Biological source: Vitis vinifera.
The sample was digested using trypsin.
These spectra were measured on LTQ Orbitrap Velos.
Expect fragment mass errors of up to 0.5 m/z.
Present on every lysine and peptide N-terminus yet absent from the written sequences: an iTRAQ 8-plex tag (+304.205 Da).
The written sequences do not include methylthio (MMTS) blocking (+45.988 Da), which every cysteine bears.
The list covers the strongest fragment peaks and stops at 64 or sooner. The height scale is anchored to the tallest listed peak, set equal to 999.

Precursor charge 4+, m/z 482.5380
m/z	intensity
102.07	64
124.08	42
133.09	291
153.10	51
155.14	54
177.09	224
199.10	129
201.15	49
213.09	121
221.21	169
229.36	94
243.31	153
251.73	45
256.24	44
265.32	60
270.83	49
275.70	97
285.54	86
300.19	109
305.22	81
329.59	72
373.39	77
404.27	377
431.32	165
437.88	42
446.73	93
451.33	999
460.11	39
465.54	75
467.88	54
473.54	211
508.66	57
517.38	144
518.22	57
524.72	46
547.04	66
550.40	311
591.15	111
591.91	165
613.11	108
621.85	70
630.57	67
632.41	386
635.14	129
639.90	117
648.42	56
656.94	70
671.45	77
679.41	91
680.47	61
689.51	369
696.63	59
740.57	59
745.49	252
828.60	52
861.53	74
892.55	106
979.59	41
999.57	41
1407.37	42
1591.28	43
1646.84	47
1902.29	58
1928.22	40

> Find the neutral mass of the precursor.
1926.123 Da, obtained as 4 × (m/z − 1.00728).

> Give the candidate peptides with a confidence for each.
1. VIDLFSSPDVVK [99%]

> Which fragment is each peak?
451.33 = y1, 550.40 = y2, 275.70 = y2(2+), 861.53 = y5, 431.32 = y5(2+), 591.91 = y8(2+), 648.42 = y9(2+), 404.27 = b1, 517.38 = b2, 632.41 = b3, 745.49 = b4, 373.39 = b4(2+), 892.55 = b5, 446.73 = b5(2+), 979.59 = b6, 689.51 = b10(2+), 524.72 = b7-18(2+)